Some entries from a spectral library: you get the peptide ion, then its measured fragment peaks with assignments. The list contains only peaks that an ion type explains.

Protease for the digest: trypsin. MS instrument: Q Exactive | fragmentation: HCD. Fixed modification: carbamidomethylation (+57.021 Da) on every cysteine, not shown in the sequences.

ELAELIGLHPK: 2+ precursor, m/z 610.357
	[86.10,65] <imm. L/I>
	[102.06,20] <a1>
	[110.07,34] <imm. H>
	[129.10,15] <y1-H2O>
	[130.09,5] <y1-NH3>
	[143.12,3] <IG-CO internal>
	[147.11,9] <y1>
	[157.13,4] <LA-CO internal>
	[171.11,5] <IG internal>
	[173.09,7] <AE-CO internal>
	[185.13,6] <LA internal>
	[199.18,8] <LI-CO internal>
	[201.09,58] <AE internal>
	[215.14,100] <a2>
	[225.12,16] <b2-H2O>
	[226.15,9] <y2-H2O>
	[227.18,5] <LI internal>
	[235.12,12] <HP internal>
	[243.13,42] <b2>
	[244.17,38] <y2>
	[251.15,2] <LH internal>
	[284.20,2] <LIG internal>
	[286.18,1] <a3>
	[296.16,23] <b3-H2O>
	[308.17,28] <GLH internal>
	[314.17,29] <b3>
	[356.22,1] <ELI internal>
	[363.21,6] <y3-H2O>
	[381.22,19] <y3>
	[421.26,21] <IGLH internal>
	[425.20,20] <b4-H2O>
	[427.26,5] <LAEL internal>
	[443.21,9] <b4>
	[444.77,1] <y8-H2O++>
	[489.29,2] <y9++>
	[494.31,3] <y4>
	[528.30,2] <b10-H2O++>
	[538.29,4] <b5-H2O>
	[551.33,42] <y5>
	[556.30,3] <b5>
	[601.35,3] <precursor-H2O++>
	[664.41,34] <y6>
	[777.50,22] <y7>
	[888.53,2] <y8-H2O>
	[906.54,13] <y8>
	[977.58,17] <y9>
Certainty: very strong